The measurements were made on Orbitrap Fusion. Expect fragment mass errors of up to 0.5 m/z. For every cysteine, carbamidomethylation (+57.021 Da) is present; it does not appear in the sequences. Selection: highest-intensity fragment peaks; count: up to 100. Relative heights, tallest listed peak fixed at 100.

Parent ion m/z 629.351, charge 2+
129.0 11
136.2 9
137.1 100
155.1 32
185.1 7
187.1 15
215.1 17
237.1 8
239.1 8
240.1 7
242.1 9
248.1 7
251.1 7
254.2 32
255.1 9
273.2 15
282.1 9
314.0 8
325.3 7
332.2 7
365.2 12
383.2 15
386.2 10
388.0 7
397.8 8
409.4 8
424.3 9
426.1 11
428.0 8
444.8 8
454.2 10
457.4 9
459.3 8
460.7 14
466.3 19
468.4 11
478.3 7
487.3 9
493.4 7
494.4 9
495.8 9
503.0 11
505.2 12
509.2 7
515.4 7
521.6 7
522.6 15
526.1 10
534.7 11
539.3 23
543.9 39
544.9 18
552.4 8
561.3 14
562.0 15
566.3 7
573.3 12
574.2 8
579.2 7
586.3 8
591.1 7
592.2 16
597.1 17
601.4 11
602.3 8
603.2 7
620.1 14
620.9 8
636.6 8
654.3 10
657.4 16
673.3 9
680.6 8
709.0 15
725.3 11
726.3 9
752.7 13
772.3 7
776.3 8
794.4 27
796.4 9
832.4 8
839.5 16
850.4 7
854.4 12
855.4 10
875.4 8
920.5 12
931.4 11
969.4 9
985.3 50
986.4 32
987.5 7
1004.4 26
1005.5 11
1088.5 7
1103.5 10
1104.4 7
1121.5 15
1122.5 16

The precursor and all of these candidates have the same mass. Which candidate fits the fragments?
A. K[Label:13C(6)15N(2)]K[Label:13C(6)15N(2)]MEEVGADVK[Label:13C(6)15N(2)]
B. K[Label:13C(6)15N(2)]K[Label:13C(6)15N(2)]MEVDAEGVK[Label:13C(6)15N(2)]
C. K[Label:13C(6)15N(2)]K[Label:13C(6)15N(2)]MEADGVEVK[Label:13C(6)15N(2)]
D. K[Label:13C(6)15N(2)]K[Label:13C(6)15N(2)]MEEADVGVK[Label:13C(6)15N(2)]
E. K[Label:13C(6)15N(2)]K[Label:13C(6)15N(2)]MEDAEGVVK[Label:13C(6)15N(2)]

Option C, K[Label:13C(6)15N(2)]K[Label:13C(6)15N(2)]MEADGVEVK[Label:13C(6)15N(2)].

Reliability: almost certain, 99%
Labelled peaks: 137.1 -> y1-H2O | 155.1 -> y1 | 237.1 -> y2-NH3 | 254.2 -> y2 | 273.2 -> b2 | 365.2 -> y3-H2O | 383.2 -> y3 | 386.2 -> b3-H2O | 493.4 -> y9^2+ | 505.2 -> a4 | 539.3 -> y5 | 561.3 -> y10^2+ | 586.3 -> b5-H2O | 654.3 -> y6 | 725.3 -> y7 | 776.3 -> b7 | 854.4 -> y8 | 875.4 -> b8 | 985.3 -> y9 | 986.4 -> y9 isotope | 1004.4 -> b9 | 1005.5 -> b9 isotope | 1103.5 -> b10 | 1121.5 -> y10